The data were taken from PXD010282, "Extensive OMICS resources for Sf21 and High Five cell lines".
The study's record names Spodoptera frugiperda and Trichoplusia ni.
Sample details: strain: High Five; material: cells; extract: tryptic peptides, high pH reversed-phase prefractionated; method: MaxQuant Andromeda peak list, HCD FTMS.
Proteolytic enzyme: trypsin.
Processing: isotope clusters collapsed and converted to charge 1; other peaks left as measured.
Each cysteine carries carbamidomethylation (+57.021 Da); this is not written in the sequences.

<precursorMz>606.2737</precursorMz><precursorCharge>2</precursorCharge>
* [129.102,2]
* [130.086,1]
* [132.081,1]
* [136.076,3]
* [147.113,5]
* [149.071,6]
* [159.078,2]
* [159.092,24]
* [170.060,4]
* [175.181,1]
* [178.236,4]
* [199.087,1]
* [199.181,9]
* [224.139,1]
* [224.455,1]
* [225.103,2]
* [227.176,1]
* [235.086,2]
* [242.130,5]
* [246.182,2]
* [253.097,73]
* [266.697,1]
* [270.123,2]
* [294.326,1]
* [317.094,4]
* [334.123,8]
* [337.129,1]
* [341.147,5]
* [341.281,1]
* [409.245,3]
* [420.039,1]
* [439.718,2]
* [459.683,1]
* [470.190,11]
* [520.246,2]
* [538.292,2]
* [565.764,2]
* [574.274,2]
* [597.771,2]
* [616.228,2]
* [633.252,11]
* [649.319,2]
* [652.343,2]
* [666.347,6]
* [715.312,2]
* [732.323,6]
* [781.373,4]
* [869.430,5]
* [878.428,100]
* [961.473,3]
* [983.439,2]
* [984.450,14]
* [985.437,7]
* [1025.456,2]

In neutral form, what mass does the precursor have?
1210.533 Da [(m/z − 1.00728) × 2].

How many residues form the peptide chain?
The peptide is 9 residues long.

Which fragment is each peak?
147.113 y1, 246.182 y2, 409.245 y3, 538.292 y4, 666.347 y5, 781.373 y6, 878.428 y7, 439.718 y7²⁺, 1025.456 y8, 334.123 b2, 129.102 y1-H2O, 130.086 y1-NH3, 649.319 y5-NH3, 270.123 b2-CH4SO, 574.274 parent-CH4SO²⁺, 341.147 internal PDQ, 470.190 internal PDQE, 633.252 internal PDQEY, 732.323 internal PDQEYV, 136.076 Imm-Y, 159.092 Imm-W

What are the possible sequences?
WM[Oxidation]PDQEYVK - high

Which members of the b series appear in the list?
b2.

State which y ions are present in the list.
y1, y2, y3, y4, y5, y6, y7 and y8.

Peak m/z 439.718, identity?
Ion y7²⁺ is the peak at m/z 439.718: the last 7 residues (PDQEYVK), charge 2+.

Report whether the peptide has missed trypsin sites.
There are none.